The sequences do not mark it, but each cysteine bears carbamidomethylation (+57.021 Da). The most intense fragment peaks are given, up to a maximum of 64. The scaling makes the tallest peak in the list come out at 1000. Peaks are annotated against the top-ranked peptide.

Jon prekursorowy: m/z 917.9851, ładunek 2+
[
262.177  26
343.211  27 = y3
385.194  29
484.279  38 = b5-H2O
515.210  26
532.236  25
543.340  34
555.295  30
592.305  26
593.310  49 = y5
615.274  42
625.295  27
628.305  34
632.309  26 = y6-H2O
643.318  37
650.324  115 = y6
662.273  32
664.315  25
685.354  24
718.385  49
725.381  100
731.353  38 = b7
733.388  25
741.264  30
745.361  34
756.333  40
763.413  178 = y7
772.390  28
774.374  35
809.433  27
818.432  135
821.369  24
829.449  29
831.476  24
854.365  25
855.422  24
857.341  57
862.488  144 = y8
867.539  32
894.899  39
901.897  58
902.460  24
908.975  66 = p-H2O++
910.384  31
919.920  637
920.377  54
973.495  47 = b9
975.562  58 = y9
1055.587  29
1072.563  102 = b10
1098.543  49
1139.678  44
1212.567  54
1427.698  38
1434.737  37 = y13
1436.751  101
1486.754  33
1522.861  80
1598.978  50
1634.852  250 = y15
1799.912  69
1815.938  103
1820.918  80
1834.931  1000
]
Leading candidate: TVLSTNDEIVLGSYAPR
Estimated probability: 0.99
Modifications: none; Molecular formula: C80H131N21O28; Calculated mass: 1833.9472 Da; Precursor error: +4.6 ppm; Intensity explained: 24%; Bond coverage: 9 of 16; Neutral mass: 1833.956 Da

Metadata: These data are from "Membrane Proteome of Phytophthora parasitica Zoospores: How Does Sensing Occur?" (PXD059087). The specimen is from Phytophthora nicotianae. Recorded for this sample: material: zoospore flagella membrane fraction; time: zoospore stage; medium: V8 liquid medium, then 2% water agar for 7 days, zoospores released in water; extract: membrane-enriched (Mem-PER), SDS-PAGE gel band in-gel tryptic digest. Cleaved with trypsin. MS instrument: timsTOF Pro.